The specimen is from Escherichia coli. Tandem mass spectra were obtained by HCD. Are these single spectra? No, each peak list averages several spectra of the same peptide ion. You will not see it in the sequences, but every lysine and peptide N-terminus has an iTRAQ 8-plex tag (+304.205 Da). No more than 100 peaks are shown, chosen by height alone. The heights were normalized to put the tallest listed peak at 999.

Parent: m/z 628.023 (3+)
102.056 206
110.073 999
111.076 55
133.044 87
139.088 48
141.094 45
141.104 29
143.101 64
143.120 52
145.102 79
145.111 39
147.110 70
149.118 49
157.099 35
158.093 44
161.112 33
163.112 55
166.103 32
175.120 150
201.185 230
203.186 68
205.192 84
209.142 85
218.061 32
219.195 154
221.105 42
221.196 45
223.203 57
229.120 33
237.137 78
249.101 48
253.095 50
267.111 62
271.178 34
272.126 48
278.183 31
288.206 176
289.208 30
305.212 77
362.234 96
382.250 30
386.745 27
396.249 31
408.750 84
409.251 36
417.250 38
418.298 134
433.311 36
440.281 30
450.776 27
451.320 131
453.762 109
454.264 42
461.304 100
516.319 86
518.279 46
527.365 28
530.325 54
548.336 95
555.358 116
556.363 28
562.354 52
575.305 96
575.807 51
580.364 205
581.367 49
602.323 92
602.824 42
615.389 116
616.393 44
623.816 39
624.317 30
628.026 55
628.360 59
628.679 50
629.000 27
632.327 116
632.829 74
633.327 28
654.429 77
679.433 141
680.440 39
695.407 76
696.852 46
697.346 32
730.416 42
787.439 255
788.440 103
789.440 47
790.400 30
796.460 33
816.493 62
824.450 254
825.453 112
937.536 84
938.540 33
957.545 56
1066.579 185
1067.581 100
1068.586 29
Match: GVSFEIEHVEK (very strong)
Monoisotopic mass: 1881.0457 Da
Explained intensity: 45%
From protein: Stringent starvation protein A (sspA, P0ACA3)
Location: 33-43
Stretches of unproven order: none
Labelled peaks: 102.056 Imm-E, 110.073 Imm-H, 111.076 Imm-H+i, 305.212 intact tag, 362.234 b1, 408.750 y4²⁺, 409.251 y4²⁺+i, 433.311 a2, 451.320 y1, 461.304 b2, 530.325 b3-H2O, 548.336 b3, 562.354 y2-H2O, 580.364 y2, 581.367 y2+i, 602.323 b8²⁺, 602.824 b8²⁺+i, 628.026 parent³⁺, 628.360 parent³⁺+i, 679.433 y3, 680.440 y3+i, 695.407 b4, 796.460 a5, 816.493 y4, 824.450 b5, 825.453 b5+i, 937.536 b6, 938.540 b6+i, 1066.579 b7, 1067.581 b7+i, 1068.586 b7+2i